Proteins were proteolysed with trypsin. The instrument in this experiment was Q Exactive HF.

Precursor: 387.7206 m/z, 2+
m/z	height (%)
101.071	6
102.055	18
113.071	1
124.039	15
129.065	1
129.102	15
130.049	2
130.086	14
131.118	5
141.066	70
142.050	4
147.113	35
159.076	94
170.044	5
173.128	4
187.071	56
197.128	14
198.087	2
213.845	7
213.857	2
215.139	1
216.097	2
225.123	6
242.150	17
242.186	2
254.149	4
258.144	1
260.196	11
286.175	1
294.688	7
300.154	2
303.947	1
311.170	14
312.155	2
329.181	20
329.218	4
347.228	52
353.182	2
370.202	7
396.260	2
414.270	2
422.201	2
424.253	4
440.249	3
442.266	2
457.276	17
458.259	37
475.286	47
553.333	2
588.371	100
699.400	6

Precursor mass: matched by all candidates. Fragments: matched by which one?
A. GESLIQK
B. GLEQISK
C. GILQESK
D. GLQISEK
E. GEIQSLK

Best fit: E
Matched b and y ions: 4 for A, 4 for B, 1 for C, 1 for D and 8 for E.

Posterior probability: 99%
Peak identities: 101.071 imm(Q), 102.055 imm(E), 129.102 y1-H2O+, 130.086 y1-NH3+, 147.113 y1+, 159.076 a2+, 187.071 b2+, 198.087 int(QS-H2O), 216.097 int(QS), 242.150 int(IQ), 242.186 y2-H2O+, 260.196 y2+, 286.175 y5-NH3++, 294.688 y5++, 300.154 b3+, 311.170 int(IQS-H2O), 329.181 int(IQS), 329.218 y3-H2O+, 347.228 y3+, 442.266 int(IQSL), 457.276 y4-H2O+, 458.259 y4-NH3+, 475.286 y4+, 588.371 y5+, 699.400 y6-H2O+